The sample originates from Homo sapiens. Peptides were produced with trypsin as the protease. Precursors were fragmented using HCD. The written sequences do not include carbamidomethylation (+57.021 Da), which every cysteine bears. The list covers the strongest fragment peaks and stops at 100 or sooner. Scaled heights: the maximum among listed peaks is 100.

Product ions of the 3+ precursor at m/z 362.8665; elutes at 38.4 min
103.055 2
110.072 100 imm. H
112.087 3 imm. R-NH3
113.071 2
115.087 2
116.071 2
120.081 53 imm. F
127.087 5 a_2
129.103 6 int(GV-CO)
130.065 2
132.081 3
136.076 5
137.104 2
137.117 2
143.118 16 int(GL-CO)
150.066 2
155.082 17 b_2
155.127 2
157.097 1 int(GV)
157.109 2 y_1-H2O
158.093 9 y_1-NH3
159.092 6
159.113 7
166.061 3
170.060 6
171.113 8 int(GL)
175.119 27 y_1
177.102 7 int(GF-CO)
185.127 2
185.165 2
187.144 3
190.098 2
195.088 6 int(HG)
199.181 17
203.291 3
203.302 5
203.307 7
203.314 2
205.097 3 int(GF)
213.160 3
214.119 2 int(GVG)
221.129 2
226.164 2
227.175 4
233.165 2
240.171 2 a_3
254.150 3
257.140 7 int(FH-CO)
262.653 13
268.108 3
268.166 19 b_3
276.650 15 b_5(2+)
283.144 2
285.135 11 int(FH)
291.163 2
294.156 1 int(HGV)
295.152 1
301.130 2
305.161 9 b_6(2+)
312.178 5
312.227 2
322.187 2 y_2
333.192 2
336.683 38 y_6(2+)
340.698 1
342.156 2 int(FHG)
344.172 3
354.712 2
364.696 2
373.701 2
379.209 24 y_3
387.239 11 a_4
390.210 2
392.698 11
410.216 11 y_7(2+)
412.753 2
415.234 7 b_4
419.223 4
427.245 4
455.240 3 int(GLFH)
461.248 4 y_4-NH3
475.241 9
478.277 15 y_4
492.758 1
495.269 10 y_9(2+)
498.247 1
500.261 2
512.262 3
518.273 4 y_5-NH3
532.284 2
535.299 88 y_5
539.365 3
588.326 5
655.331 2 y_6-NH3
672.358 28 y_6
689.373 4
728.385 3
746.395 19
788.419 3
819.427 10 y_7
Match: PGLFHGVGFR [99%]
Molecular formula: C52H75N15O11; Monoisotopic mass: 1085.5770 Da; Mass error: +0.6 ppm; Explained intensity: 72%; Cleavages seen: 9 of 9; Species: Homo sapiens; Neutral mass: 1085.578 Da; Order taken from the database: none